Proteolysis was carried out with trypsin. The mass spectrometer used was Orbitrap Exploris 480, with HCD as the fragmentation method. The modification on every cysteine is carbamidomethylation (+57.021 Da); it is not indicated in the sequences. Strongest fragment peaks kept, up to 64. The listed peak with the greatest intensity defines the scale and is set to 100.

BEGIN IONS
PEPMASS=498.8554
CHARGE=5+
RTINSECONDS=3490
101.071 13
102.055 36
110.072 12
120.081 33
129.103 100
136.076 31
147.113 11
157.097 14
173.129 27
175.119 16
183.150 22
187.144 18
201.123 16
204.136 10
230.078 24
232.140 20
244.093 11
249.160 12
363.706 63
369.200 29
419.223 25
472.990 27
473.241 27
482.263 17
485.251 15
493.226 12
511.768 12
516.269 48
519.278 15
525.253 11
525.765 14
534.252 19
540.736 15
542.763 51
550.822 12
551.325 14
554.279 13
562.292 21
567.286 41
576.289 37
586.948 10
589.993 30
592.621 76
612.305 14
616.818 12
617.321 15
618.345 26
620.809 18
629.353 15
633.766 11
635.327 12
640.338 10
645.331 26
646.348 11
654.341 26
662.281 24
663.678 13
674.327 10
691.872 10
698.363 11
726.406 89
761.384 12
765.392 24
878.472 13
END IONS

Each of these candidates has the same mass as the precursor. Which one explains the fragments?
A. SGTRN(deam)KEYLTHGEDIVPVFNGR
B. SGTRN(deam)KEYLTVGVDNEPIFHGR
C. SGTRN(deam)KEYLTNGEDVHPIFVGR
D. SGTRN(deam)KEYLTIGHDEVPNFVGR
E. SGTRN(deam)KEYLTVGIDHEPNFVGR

SGTRN(deam)KEYLTVGVDNEPIFHGR (B). How many b and y ions match? 5 for A, 15 for B, 5 for C, 6 for D and 7 for E.

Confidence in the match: highly likely
Fragment annotation:
- 175.119: y_1
- 232.140: y_2
- 369.200: y_3
- 516.269: y_4
- 629.353: y_5
- 726.406: y_6
- 363.706: y_6(2+)
- 485.251: y_8(2+)
- 542.763: y_9(2+)
- 620.809: y_11(2+)
- 645.331: b_6
- 525.765: b_9(2+)
- 576.289: b_10(2+)
- 654.341: b_12(2+)
- 761.384: b_14(2+)
- 419.223: y_7-H2O(2+)
- 534.252: y_9-NH3(2+)
- 567.286: b_10-H2O(2+)
- 616.818: b_11-H2O(2+)
- 129.103: VG-CO internal
- 157.097: VG internal
- 173.129: TV-CO internal
- 201.123: TV internal
- 230.078: DN internal
- 244.093: NE internal
- 102.055: immonium E
- 110.072: immonium H
- 120.081: immonium F
- 136.076: immonium Y
- 617.321: b_11-H2O(2+)+i